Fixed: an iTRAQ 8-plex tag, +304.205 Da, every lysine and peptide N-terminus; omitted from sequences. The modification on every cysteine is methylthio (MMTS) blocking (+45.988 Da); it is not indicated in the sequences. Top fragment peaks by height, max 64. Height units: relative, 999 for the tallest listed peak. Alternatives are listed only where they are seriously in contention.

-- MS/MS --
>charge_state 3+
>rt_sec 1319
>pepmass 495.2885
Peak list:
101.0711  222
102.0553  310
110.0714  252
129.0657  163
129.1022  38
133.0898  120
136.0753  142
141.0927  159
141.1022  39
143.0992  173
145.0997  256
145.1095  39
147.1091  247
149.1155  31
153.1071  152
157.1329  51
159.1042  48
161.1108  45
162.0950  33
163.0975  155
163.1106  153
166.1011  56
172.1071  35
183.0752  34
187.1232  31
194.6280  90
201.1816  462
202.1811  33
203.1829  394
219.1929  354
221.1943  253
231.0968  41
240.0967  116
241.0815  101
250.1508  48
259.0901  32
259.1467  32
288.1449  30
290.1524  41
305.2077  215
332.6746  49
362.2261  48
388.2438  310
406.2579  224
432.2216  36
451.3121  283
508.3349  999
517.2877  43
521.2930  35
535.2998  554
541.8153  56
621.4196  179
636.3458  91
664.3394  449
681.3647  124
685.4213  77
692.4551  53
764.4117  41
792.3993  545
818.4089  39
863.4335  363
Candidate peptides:
* TEEQAIGK (prob. 99%)
Molecular formula: C50[13C]14H110N16[15N]2O21; Calculated mass: 1482.8503 Da; Error: -4.5 ppm; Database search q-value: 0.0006; Organism: Trichinella pseudospiralis; Neutral mass: 1482.844 Da
Matched peaks: Imm-Q (101.0711), Imm-E (102.0553), cleaved tag (305.2077), b1+ (406.2579), y1+ (451.3121), y2+ (508.3349), b2-H2O+ (517.2877), b2+ (535.2998), y3+ (621.4196), a3+ (636.3458), b3+ (664.3394), y4+ (692.4551), b4+ (792.3993), b5+ (863.4335)

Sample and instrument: The sample material stems from Trichinella pseudospiralis. Sample details: material: excretory-secretory products of muscle larvae; time: muscle larva stage; isolates mixed: USA, Australia, Russia (2 channels each). Digestion of the proteins employed trypsin. Analysis was carried out on Q Exactive.